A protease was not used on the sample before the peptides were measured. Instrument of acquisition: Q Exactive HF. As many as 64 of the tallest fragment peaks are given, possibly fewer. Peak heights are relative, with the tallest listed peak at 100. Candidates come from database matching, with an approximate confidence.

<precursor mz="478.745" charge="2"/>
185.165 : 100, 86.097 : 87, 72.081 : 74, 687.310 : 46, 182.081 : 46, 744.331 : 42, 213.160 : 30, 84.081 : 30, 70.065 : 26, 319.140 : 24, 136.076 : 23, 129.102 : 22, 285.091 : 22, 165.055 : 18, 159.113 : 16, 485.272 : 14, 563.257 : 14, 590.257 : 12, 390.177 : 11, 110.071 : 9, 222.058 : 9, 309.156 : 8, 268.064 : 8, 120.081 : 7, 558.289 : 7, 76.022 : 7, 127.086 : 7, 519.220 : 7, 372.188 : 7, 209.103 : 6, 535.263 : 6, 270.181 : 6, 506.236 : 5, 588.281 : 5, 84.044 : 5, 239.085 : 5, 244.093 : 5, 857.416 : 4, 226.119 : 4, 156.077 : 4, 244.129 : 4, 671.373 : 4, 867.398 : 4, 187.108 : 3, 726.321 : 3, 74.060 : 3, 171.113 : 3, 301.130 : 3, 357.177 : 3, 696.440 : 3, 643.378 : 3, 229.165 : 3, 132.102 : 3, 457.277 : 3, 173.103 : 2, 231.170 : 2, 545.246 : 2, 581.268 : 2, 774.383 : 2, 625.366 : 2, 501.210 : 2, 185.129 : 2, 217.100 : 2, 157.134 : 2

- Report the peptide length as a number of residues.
  Its length is 9 residues.

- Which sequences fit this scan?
  #1 VLGPAEAHY: 0.99

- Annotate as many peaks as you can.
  {"70.065": "imm(P)", "72.081": "imm(V)", "84.044": "imm(E-H2O)", "86.097": "imm(L/I)", "110.071": "imm(H)", "136.076": "imm(Y)", "171.113": "internal-LG", "182.081": "y1", "185.165": "a2", "209.103": "internal-AH", "213.160": "b2", "226.119": "internal-GPA", "270.181": "b3", "301.130": "y2-H2O", "319.140": "y2", "390.177": "y3", "501.210": "y4-H2O", "506.236": "internal-PAEAH", "519.220": "y4", "590.257": "y5", "687.310": "y6", "726.321": "y7-H2O", "744.331": "y7", "857.416": "y8"}

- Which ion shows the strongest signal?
  The ion at m/z 185.165 is a2, corresponding to the first 2 residues (VL), charge 1+, minus CO.

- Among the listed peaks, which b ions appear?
  b2 and b3.

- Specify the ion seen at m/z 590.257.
  m/z 590.257 = y5; the last 5 residues (AEAHY), charge 1+.

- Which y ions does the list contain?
  y1, y2, y3, y4, y5, y6, y7 and y8.